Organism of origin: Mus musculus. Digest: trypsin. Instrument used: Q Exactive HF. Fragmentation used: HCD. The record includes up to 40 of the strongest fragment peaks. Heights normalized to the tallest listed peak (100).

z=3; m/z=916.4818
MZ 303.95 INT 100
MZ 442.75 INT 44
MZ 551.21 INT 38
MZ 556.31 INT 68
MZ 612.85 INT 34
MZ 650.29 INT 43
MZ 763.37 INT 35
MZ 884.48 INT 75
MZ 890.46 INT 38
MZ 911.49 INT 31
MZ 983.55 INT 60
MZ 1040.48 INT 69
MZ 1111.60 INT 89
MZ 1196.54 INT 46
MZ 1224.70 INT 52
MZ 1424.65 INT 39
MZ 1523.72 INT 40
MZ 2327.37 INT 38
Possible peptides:
  IGRSEVELVQIVIDGVNYLVDC(+57.02)EK (90%)
Mods: carbamidomethylation on C22; Formula: C120H199N31O40S; Share of listed intensity explained: 81%; Bonds covered: 11 of 23; Protein: Creatine kinase S-type, mitochondrial (Ckmt2, Q6P8J7); Location: 376-399; Protein's organism: Mus musculus; Observed mass: 2746.424 Da
What each peak is: 442.75 b8++, 551.21 y4+, 556.31 b10++, 612.85 b11++, 650.29 y5+, 763.37 y6+, 884.48 b8+, 911.49 b17++, 983.55 b9+, 1040.48 y8+, 1111.60 b10+, 1196.54 y10+, 1224.70 b11+, 1424.65 y12+, 1523.72 y13+